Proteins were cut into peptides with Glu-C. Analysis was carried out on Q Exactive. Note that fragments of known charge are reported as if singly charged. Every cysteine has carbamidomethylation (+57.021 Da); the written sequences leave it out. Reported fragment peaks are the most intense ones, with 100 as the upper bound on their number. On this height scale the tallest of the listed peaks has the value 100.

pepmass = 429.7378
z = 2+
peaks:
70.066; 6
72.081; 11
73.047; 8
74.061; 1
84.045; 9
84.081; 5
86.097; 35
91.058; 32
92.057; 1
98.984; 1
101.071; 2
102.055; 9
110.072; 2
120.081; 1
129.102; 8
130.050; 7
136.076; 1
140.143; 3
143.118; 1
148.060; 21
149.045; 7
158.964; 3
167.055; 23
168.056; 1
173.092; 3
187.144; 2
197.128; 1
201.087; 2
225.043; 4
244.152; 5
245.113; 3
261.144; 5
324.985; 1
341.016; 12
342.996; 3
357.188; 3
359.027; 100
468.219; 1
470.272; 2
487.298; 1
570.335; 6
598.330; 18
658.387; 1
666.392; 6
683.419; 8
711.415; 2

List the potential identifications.
AERLQLE (confident, 99%)

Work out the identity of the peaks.
* 84.05 = immonium E-H2O
* 86.10 = immonium L/I
* 101.07 = immonium Q
* 102.06 = immonium E
* 130.05 = y1-H2O
* 148.06 = y1
* 173.09 = a2
* 201.09 = b2
* 261.14 = y2
* 357.19 = b3
* 470.27 = b4
* 570.34 = a5
* 598.33 = b5
* 658.39 = y5
* 683.42 = a6
* 711.42 = b6

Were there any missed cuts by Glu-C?
Yes, 1; the enzyme did not cut after E2.